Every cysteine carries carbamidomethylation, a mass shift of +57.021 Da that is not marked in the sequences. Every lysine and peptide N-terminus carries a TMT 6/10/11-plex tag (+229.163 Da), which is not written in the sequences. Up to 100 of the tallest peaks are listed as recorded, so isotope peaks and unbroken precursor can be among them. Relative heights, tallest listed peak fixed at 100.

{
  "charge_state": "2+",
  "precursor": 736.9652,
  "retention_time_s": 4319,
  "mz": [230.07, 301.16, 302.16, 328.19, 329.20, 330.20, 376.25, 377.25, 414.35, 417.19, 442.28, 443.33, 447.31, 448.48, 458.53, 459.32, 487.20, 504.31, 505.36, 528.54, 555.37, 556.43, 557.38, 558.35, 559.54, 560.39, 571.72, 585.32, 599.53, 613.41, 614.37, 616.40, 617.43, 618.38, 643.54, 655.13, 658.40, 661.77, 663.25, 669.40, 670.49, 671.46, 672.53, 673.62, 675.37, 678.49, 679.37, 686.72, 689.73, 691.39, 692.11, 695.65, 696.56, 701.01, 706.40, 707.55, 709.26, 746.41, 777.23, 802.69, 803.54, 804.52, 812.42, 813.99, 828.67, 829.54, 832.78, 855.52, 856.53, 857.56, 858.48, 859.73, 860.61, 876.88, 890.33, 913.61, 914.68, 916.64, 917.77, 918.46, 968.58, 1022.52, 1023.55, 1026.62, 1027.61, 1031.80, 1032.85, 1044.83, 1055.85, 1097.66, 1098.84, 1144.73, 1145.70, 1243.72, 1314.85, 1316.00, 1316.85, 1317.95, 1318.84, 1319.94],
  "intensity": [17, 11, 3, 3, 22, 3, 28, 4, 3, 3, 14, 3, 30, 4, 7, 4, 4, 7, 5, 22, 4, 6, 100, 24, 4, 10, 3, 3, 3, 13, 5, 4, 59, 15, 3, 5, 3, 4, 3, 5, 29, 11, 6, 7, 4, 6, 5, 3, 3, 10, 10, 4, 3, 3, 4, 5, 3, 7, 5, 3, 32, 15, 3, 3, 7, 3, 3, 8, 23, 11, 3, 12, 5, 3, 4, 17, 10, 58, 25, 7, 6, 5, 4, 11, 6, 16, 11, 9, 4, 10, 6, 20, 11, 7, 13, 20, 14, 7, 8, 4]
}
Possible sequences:
1. VIDLWGIAK: 99%
Mods: only the fixed ones
Monoisotopic mass: 1471.9168 Da
Precursor mass error: -0.7 ppm
Backbone bonds with an ion: 8 of 8
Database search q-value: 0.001
Peaks accounted for: a1+ 301.16; b1+ 329.20; y1+ 376.25; y1+ isotope 377.25; a2+ 414.35; b2+ 442.28; b2+ isotope 443.33; y2+ 447.31; y2+ isotope 448.48; b3+ 557.38; b3+ isotope 558.35; y3+ 560.39; y4+ 617.43; y4+ isotope 618.38; b4+ 670.49; b4+ isotope 671.46; y5+ 803.54; y5+ isotope 804.52; b5+ 856.53; b5+ isotope 857.56; b6+ 913.61; b6+ isotope 914.68; y6+ 916.64; y6+ isotope 917.77; b7+ 1026.62; b7+ isotope 1027.61; y7+ 1031.80; y7+ isotope 1032.85; b8+ 1097.66; b8+ isotope 1098.84; y8+ 1144.73; y8+ isotope 1145.70

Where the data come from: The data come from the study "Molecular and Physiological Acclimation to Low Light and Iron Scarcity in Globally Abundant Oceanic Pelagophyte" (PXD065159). The sample was sourced from Pelagomonas calceolata. Sample details: strain: CCMP1756; material: cells; medium: Aquil synthetic seawater; mixed conditions: iron replete, deplete and resupply at high and low light, day and night, plus pooled reference; fraction: 10. Enzyme: trypsin. Instrument used: LTQ Orbitrap Velos. Fragmentation used: CID. Fragment masses are of low resolution, good to about 0.5 m/z.